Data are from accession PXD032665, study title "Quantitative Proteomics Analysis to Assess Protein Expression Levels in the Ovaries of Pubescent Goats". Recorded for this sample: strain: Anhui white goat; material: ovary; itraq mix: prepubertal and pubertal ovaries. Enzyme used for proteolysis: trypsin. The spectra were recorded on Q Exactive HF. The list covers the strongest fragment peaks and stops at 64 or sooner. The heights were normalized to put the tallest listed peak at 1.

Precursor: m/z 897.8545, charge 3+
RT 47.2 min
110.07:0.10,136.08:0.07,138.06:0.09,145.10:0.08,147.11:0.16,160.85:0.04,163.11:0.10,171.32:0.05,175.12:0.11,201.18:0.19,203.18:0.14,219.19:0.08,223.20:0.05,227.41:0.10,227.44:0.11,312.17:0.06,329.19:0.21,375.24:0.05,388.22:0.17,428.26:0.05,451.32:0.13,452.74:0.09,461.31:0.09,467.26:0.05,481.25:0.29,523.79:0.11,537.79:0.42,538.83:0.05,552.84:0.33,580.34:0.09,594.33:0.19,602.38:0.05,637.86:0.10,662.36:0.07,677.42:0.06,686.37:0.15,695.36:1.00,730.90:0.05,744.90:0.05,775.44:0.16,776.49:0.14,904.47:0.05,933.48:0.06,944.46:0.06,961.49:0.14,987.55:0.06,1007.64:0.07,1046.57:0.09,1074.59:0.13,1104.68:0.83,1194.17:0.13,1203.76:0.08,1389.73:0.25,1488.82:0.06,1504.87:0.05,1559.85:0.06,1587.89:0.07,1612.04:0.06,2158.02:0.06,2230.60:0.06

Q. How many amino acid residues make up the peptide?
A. Residues: 19.

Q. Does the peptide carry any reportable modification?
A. The answer is yes: an iTRAQ 8-plex tag on the N-terminus and an iTRAQ 8-plex tag on K15.

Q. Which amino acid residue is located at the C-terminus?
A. Arginine, R.

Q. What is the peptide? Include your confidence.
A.
1. (itraq8)-RAQDEGLLSDVVPFK(itraq8)VPGR [confident]

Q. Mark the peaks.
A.
175.12 y1
312.17 y3-NH3
329.19 y3
388.22 b4²⁺
428.26 y4
452.74 b5²⁺
461.31 b1
481.25 b6²⁺
537.79 b7²⁺
552.84 y7²⁺
594.33 b8²⁺
602.38 y8²⁺
637.86 b9²⁺
686.37 b10-H2O²⁺
695.36 b10²⁺
744.90 b11²⁺
775.44 b4
776.49 VPFK(itraq8) internal
904.47 b5
944.46 b6-NH3
961.49 b6
1007.64 y6
1074.59 b7
1104.68 y7
1203.76 y8
1389.73 b10
1488.82 b11
1504.87 y11
1587.89 b12

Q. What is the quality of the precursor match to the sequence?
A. We calculate m/z 897.8516, so the error is +3.3 ppm.

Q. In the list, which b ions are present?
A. b1, b4, b5, b6, b7, b8, b9, b10, b11 and b12.

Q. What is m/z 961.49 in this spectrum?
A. Identity of m/z 961.49: b6 - the first 6 residues (RAQDEG), charge 1+.